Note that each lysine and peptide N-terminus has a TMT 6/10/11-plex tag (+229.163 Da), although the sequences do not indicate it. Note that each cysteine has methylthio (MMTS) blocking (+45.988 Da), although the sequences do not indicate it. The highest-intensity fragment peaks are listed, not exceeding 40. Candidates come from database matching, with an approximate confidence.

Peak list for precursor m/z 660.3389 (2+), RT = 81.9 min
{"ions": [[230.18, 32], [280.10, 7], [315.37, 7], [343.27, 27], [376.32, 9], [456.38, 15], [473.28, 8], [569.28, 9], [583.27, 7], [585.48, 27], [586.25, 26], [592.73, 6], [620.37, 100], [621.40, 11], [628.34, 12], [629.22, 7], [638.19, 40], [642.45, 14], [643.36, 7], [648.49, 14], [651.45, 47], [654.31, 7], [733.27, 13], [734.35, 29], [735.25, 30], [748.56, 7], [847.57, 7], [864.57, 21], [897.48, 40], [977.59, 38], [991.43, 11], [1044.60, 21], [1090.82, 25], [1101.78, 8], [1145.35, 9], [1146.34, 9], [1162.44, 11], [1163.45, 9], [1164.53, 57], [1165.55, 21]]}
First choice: LLECYFTR
Posterior probability: 0.99
Modified residues: only the fixed ones; Chemical formula: C57[13C]4H95N12[15N]O15S2; Calculated monoisotopic mass: 1318.6617 Da; Mass error: +1.2 ppm; Bond coverage: 7 of 7; Protein: E3 ubiquitin-protein ligase HUWE1 (HUWE1, Q7Z6Z7); Position in protein: 4123-4130; Residues the ladder does not order: none
Peak assignments:
315.37	a1
343.27	b1
456.38	b2
569.28	y4-17
585.48	b3
651.45	prec-18^2
734.35	b4
735.25	y5
847.57	y6-17
864.57	y6
897.48	b5
977.59	y7
1044.60	b6
1145.35	b7

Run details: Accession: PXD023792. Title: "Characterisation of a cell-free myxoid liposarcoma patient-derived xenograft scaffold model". Sample source (organism): Homo sapiens. Conditions of this sample: material: decellularised tumour scaffold; clinical group: myxoid liposarcoma. The protein sample was treated with trypsin for digestion. Note that the data were acquired on Orbitrap Fusion with CID fragmentation. The fragment scans are low resolution (about ±0.5 m/z).